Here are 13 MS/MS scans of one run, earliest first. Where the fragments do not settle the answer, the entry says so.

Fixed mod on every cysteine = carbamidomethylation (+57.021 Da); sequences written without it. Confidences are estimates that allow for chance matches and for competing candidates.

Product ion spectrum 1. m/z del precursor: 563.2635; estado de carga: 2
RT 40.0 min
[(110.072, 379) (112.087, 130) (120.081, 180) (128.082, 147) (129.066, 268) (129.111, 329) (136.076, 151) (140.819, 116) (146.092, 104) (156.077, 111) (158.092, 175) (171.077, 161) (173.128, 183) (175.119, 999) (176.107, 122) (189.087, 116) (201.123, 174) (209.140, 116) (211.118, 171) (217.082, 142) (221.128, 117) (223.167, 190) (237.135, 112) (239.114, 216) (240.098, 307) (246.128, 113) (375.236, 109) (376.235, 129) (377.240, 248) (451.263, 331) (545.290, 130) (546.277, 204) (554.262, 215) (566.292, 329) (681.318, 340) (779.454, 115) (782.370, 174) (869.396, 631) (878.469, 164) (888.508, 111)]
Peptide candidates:
1) QQSTN(deam)DYIR (0.99)
Formula: C46H72N14O19
Labelled peaks:
mz,ion
112.09,R-NH3 immonium
136.08,Y immonium
158.09,y1-NH3+
171.08,int ST-H2O
175.12,y1+
189.09,int ST
217.08,int TN(deam)
239.11,b2-H2O+
240.10,b2-NH3+
451.26,y3+
554.26,prec-H2O++
566.29,y4+
681.32,y5+
782.37,y6+
869.40,y7+

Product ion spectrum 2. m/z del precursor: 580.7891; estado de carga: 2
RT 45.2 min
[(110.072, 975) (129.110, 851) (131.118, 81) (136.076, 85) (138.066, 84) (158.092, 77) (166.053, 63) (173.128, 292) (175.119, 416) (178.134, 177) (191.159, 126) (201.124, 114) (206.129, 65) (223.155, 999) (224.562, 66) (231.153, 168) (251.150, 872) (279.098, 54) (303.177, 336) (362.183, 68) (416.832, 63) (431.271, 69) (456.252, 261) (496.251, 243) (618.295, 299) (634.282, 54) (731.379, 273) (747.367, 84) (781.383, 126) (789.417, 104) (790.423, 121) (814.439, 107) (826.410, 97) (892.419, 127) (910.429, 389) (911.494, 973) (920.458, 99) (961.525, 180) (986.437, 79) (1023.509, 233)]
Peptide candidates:
1) HLQ(deam)AVDYASR (0.99)
Formula: C50H77N15O17
Labelled peaks:
mz,ion
110.07,H immonium
136.08,Y immonium
158.09,y1-NH3+
175.12,y1+
223.16,a2+
251.15,b2+
279.10,int DY
362.18,b3-H2O+
496.25,y4+
781.38,y7+
892.42,y8-H2O+
910.43,y8+
1023.51,y9+

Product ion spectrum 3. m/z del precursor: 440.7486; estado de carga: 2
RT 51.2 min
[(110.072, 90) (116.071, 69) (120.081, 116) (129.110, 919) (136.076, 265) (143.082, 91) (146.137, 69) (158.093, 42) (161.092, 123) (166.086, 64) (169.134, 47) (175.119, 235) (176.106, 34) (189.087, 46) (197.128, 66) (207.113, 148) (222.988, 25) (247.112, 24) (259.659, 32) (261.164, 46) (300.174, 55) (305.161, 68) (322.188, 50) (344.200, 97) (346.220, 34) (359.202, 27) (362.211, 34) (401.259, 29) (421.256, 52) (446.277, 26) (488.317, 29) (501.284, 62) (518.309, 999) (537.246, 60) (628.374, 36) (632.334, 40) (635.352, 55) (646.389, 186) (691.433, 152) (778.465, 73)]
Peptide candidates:
1) AYGTLTVR (0.65)
Labelled peaks:
mz,ion
136.08,Y immonium
158.09,y1-NH3+
175.12,y1+
207.11,a2+
488.32,y4+
628.37,y6-H2O+
646.39,y6+

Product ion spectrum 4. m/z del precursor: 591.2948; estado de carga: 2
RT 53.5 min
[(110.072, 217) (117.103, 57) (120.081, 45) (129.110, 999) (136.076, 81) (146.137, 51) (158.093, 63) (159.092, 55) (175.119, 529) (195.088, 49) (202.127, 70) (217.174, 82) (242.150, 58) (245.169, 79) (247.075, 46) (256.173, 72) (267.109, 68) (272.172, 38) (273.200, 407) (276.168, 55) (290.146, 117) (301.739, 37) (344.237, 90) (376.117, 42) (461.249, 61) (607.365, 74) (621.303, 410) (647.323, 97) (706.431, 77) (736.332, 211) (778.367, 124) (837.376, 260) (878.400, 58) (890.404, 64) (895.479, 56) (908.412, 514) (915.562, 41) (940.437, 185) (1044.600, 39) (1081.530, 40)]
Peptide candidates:
1) IQSSALYEDR (0.35)
Labelled peaks:
mz,ion
136.08,Y immonium
158.09,y1-NH3+
175.12,y1+
242.15,b2+
290.15,y2+
940.44,y8+

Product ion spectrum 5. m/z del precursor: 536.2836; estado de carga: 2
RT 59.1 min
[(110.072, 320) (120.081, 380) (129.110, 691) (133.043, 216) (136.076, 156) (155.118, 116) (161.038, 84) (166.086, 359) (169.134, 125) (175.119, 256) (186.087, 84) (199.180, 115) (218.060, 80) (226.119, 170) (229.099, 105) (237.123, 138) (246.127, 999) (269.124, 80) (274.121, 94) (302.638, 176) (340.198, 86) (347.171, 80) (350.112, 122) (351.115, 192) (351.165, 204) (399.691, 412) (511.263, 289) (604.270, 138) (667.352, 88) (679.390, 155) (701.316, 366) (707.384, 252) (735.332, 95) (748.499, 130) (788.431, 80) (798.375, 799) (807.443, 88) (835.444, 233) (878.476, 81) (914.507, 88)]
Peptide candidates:
1) ERPQPVQAF (0.98)
Formula: C48H74N14O14
Labelled peaks:
mz,ion
120.08,F immonium
166.09,y1+
237.12,y2+
269.12,b2-NH3+
347.17,y3-H2O+
511.26,b4+
679.39,a6+
707.38,b6+
807.44,a7+
835.44,b7+

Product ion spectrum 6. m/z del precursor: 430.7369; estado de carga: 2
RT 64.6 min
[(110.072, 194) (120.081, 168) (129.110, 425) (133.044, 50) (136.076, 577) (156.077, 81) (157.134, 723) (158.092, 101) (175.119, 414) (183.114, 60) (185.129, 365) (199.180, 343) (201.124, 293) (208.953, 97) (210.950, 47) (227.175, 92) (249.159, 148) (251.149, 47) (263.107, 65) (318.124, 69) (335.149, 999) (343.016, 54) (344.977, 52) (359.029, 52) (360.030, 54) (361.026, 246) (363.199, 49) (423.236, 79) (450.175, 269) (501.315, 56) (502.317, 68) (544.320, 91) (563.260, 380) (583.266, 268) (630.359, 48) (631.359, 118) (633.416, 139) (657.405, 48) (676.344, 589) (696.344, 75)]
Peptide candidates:
1) ALLIDCR (0.99)
Formula: C36H65N11O11S
Labelled peaks:
mz,ion
133.04,C(cam) immonium
157.13,a2+
158.09,y1-NH3+
175.12,y1+
185.13,b2+
199.18,int LL-CO
227.18,int LL
318.12,y2-NH3+
335.15,y2+
450.18,y3+
563.26,y4+
676.34,y5+

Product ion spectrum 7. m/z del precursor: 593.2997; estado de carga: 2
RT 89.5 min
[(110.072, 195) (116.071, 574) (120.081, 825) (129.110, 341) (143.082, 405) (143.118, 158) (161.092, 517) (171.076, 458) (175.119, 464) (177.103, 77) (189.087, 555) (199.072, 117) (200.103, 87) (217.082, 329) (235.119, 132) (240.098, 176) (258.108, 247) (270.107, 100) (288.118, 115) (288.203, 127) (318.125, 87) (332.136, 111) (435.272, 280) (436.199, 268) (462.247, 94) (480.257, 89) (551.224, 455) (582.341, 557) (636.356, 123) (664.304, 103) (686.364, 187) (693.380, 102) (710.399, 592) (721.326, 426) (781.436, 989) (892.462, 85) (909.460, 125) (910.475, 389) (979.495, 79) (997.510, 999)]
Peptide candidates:
1) STSEAQFFLR (0.99)
Formula: C53H80N14O17
Labelled peaks:
mz,ion
120.08,F immonium
161.09,a2+
171.08,b2-H2O+
175.12,y1+
189.09,b2+
199.07,int SE-H2O
200.10,int AQ
217.08,int SE
258.11,b3-H2O+
270.11,int SEA-H2O
288.12,int SEA
288.20,y2+
435.27,y3+
582.34,y4+
710.40,y5+
781.44,y6+
892.46,y7-H2O+
910.48,y7+
979.50,y8-H2O+
997.51,y8+

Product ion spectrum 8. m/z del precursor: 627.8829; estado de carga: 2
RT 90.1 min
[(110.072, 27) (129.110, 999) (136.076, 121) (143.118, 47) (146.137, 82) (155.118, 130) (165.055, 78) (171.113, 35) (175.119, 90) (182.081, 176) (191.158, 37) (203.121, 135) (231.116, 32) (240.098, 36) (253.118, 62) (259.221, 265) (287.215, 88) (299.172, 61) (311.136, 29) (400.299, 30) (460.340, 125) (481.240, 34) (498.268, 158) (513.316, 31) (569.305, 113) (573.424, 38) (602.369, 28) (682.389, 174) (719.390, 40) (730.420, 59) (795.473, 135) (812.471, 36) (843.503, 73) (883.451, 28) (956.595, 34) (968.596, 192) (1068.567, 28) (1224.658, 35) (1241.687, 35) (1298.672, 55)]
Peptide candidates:
1) AVQILQQVTVR (0.90)
Formula: C55H99N17O16
Labelled peaks:
mz,ion
143.12,a2+
171.11,b2+
175.12,y1+
299.17,b3+
602.37,y5+
730.42,y6+
843.50,y7+
956.60,y8+

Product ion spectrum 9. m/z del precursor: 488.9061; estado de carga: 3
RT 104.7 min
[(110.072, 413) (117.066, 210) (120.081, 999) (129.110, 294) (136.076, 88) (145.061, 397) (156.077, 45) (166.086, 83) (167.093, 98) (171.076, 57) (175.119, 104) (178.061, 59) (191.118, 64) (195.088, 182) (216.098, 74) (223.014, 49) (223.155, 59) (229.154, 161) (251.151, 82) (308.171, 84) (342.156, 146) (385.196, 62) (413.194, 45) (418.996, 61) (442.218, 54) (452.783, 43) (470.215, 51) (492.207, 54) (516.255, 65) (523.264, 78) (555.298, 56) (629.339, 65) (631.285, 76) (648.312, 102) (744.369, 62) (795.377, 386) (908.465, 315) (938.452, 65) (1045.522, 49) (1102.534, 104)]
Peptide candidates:
1) SGAFGHLFRPDNF (0.99)
Formula: C68H93N19O18
Labelled peaks:
mz,ion
110.07,H immonium
117.07,a2+
120.08,F immonium
145.06,b2+
166.09,y1+
167.09,int GH-CO
195.09,int GH
216.10,b3+
223.16,int HL-CO
251.15,int HL
308.17,int GHL
342.16,int FGH
413.19,int AFGH
492.21,y4+
516.26,int FRPD
523.26,y8++
631.29,y5-NH3+
648.31,y5+
795.38,y6+
908.47,y7+
1045.52,y8+
1102.53,y9+

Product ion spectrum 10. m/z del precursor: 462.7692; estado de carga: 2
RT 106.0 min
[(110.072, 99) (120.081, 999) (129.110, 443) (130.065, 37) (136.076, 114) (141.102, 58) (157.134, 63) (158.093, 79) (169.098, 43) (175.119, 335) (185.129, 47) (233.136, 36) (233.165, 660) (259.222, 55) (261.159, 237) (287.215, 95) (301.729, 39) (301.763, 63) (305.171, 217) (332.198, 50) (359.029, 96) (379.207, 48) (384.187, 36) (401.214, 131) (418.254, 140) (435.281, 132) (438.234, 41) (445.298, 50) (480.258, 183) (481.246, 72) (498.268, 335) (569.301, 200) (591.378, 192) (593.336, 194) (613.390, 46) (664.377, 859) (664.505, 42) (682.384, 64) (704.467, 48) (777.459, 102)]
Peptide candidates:
1) FLALTGFR (0.99)
Formula: C45H69N11O10
Labelled peaks:
mz,ion
120.08,F immonium
157.13,int LA-CO
158.09,y1-NH3+
175.12,y1+
185.13,int LA
233.17,a2+
261.16,b2+
332.20,b3+
379.21,y3+
480.26,y4+
593.34,y5+
664.38,y6+
777.46,y7+

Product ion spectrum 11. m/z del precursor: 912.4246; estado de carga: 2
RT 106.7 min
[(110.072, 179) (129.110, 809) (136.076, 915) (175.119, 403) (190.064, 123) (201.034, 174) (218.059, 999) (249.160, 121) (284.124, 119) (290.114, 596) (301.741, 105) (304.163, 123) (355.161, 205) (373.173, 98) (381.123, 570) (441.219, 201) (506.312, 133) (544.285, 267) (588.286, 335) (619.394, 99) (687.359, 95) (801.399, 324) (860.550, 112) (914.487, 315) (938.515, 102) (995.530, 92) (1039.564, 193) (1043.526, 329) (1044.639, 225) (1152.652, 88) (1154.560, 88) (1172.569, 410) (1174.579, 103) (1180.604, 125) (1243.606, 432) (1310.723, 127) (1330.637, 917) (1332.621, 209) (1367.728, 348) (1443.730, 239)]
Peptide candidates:
1) GCYLSAEELNVFHER (0.99)
Formula: C79H118N22O26S
Labelled peaks:
mz,ion
110.07,H immonium
136.08,Y immonium
175.12,y1+
190.06,a2+
218.06,b2+
304.16,y2+
381.12,b3+
441.22,y3+
588.29,y4+
687.36,y5+
801.40,y6+
914.49,y7+
1043.53,y8+
1154.56,y9-H2O+
1172.57,y9+
1243.61,y10+
1330.64,y11+
1443.73,y12+

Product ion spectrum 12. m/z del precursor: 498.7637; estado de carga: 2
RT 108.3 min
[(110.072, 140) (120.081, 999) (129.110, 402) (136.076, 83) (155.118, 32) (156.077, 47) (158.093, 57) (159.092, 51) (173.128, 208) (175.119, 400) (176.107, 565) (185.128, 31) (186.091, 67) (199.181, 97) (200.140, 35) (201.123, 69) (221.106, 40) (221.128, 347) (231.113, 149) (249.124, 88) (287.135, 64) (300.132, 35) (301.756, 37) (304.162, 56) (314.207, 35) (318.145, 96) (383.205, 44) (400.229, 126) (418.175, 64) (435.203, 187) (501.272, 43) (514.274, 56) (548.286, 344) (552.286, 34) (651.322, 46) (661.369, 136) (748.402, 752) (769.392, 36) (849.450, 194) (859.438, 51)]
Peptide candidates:
1) FTSLLMER (0.99)
Formula: C44H73N11O13S
Labelled peaks:
mz,ion
120.08,F immonium
158.09,y1-NH3+
173.13,int SL-CO
175.12,y1+
201.12,int SL
221.13,a2+
231.11,b2-H2O+
249.12,b2+
287.14,y2-NH3+
304.16,y2+
314.21,int SLL
318.15,b3-H2O+
418.18,y3-NH3+
435.20,y3+
548.29,y4+
661.37,y5+
748.40,y6+
849.45,y7+

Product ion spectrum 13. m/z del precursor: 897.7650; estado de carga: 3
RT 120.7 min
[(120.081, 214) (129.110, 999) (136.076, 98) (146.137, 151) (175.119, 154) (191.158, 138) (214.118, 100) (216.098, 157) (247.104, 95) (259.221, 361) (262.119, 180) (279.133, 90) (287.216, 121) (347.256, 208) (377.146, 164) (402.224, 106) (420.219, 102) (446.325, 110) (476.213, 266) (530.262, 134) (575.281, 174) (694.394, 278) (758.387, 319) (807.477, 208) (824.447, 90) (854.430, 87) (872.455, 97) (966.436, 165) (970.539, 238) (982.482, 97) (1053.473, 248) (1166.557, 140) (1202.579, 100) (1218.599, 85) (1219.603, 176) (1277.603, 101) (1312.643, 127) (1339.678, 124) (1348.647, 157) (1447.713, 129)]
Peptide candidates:
1) YDEMVESMKKVAGMDVELTVEER picked at isotope +3 (0.60)
Labelled peaks:
mz,ion
136.08,Y immonium
175.12,y1+
1202.58,y10-H2O+
1277.60,y11+
1348.65,y12+
1447.71,y13+

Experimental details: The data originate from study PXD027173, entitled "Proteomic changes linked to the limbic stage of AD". Species: Homo sapiens. Experimental condition: material: brain tissue, entorhinal cortex; clinical group: Alzheimer's disease (Braak stage III-IV); extract: NAS-d3 chemical acetylation, unenriched peptides (global proteome and acetylome). The proteins were cleaved with trypsin. These are HCD spectra acquired on Q Exactive HF.